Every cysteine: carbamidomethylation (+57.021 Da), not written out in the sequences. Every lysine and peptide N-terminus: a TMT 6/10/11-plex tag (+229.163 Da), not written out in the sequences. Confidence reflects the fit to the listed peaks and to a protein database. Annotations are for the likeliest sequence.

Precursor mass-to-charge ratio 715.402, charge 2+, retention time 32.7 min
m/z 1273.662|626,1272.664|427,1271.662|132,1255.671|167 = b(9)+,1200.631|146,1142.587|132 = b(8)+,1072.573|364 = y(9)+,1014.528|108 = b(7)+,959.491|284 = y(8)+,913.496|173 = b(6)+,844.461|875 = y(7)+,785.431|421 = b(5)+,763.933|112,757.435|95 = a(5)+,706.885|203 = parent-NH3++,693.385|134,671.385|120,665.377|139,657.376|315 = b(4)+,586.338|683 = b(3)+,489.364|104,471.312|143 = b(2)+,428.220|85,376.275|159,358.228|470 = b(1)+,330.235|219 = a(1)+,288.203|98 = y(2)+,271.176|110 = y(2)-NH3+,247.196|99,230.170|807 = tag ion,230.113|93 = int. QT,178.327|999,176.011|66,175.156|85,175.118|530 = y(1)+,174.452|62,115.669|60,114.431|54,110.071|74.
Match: QLDAQQTQLR
Match confidence: almost certain
Calculated mass: 1428.7888 Da
Matched intensity: 63%
Bond coverage: 9 of 9
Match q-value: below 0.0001
Protein match: DNA excision repair protein ERCC-5 (ERCC5, P28715)
Location: 983-992
Neutral mass: 1428.789 Da

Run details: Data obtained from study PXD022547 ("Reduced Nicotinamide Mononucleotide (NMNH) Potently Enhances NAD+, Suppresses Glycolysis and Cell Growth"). Source species: Homo sapiens. Experimental condition: material: cultured cells. Proteins were subjected to digestion with trypsin. Instrument and fragmentation method: Orbitrap Fusion Lumos, HCD.